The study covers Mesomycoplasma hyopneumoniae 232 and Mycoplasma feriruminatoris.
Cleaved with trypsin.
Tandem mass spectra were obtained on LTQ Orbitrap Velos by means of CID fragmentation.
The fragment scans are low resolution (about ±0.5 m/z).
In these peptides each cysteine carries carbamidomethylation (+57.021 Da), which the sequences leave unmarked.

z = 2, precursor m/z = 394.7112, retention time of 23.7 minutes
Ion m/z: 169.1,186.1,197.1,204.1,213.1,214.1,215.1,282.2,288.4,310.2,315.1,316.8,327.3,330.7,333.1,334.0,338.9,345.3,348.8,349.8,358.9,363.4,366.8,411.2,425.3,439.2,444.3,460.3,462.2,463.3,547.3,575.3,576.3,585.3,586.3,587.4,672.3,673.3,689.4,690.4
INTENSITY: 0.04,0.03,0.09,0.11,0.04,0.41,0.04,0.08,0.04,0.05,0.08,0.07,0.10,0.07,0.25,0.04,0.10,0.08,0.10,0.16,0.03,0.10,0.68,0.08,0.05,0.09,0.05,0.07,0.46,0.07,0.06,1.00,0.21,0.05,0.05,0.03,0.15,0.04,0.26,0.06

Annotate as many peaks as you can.
575.3 → y5
462.2 → y4
214.1 → b2
689.4 → y6
333.1 → y3
576.3 → y5 M+1
672.3 → y6-NH3
204.1 → y2
327.3 → b3
197.1 → b2-NH3
439.2 → b4-NH3
345.3 → y6++
315.1 → y3-H2O
463.3 → y4 M+1
690.4 → y6 M+1
444.3 → y4-H2O
310.2 → b3-NH3
585.3 → b5
288.4 → y5++
673.3 → y6-NH3 M+1

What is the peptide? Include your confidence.
1) VNIEEGK (confidence 99%)

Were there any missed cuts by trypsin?
No.

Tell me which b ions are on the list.
b2, b3 and b5.

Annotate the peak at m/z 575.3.
The peak at m/z 575.3 is y5: the last 5 residues (IEEGK), charge 1+.

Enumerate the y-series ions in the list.
y2, y3, y4, y5 and y6.